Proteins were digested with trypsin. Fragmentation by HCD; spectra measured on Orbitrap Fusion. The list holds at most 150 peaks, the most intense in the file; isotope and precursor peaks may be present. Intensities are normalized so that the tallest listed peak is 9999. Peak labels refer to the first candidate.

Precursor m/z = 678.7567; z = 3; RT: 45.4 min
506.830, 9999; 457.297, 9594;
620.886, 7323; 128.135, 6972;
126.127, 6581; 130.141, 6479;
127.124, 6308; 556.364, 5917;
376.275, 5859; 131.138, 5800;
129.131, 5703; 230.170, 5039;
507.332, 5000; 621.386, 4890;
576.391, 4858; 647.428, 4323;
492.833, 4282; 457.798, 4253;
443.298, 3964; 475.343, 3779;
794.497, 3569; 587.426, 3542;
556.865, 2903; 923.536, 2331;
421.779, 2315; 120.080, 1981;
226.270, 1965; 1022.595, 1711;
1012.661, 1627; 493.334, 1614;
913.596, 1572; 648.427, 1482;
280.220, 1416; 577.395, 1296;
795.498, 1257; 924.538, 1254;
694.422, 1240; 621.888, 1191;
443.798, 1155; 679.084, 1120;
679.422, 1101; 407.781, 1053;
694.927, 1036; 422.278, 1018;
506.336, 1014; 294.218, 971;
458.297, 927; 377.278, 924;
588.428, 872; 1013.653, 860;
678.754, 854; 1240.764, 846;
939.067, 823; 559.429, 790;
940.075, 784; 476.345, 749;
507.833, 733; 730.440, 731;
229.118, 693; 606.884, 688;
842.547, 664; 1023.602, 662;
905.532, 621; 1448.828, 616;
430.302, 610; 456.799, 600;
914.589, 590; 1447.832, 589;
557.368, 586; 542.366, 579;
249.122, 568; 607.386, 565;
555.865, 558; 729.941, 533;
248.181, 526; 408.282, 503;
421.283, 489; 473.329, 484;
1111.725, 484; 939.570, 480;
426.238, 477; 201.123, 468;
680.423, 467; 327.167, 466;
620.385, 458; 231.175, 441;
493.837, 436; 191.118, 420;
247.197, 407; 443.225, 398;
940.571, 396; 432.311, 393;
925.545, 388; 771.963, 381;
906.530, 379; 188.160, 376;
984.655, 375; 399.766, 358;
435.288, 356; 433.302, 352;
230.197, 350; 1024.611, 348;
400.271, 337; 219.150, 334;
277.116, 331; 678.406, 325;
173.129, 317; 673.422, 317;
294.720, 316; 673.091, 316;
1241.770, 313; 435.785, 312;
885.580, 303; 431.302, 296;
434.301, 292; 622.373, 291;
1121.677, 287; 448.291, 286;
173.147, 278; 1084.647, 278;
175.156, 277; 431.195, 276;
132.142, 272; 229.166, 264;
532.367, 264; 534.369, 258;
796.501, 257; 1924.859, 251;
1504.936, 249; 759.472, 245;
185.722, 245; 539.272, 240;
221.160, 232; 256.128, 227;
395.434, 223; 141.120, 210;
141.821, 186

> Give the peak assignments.
- imm(F), 120.080
- reporter, 126.127
- reporter, 127.124
- reporter, 128.135
- reporter, 129.131
- reporter, 130.141
- reporter, 131.138
- reporter isotope, 132.142
- internal TV-CO, 173.129
- internal TV, 201.123
- internal VE, 229.118
- intact tag, 230.170
- intact tag isotope, 231.175
- internal EF-CO, 249.122
- internal PGT, 256.128
- internal EF, 277.116
- b1^2, 294.218
- b1^2 isotope, 294.720
- internal PGTA, 327.167
- y1, 376.275
- y1 isotope, 377.278
- b4^2, 421.779
- b4^2 isotope, 422.278
- b5-H2O^2, 448.291
- b5^2, 457.297
- b5^2 isotope, 457.798
- b5^2 2nd isotope, 458.297
- y2, 475.343
- y2 isotope, 476.345
- b6^2, 506.830
- b6^2 isotope, 507.332
- b6^2 2nd isotope, 507.833
- b7^2, 556.364
- b7^2 isotope, 556.865
- b7^2 2nd isotope, 557.368
- a1, 559.429
- y3, 576.391
- y3 isotope, 577.395
- b1, 587.426
- b1 isotope, 588.428
- b8^2, 620.886
- b8^2 isotope, 621.386
- b8^2 2nd isotope, 621.888
- y4, 647.428
- y4 isotope, 648.427
- p^3, 678.754
- p^3 isotope, 679.084
- p^3 2nd isotope, 679.422
- b9^2, 694.422
- b9^2 isotope, 694.927
- b10^2, 729.941
- b10^2 isotope, 730.440
- y5, 794.497
- y5 isotope, 795.498
- y5 2nd isotope, 796.501
- b4, 842.547
- y6-H2O, 905.532
- y6-H2O isotope, 906.530
- y6, 923.536
- y6 isotope, 924.538
- y6 2nd isotope, 925.545
- a6, 984.655
- b6, 1012.661
- b7, 1111.725
- y8, 1121.677
- b8, 1240.764
- b8 isotope, 1241.770
- y12, 1447.832
- y12 isotope, 1448.828

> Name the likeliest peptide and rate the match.
(tmt)-K(tmt)PGTAVVEFATVK(tmt) - 0.99

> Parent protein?
DnaJ homolog subfamily C member 17 (DNAJC17, Q9NVM6), residues 213 to 225.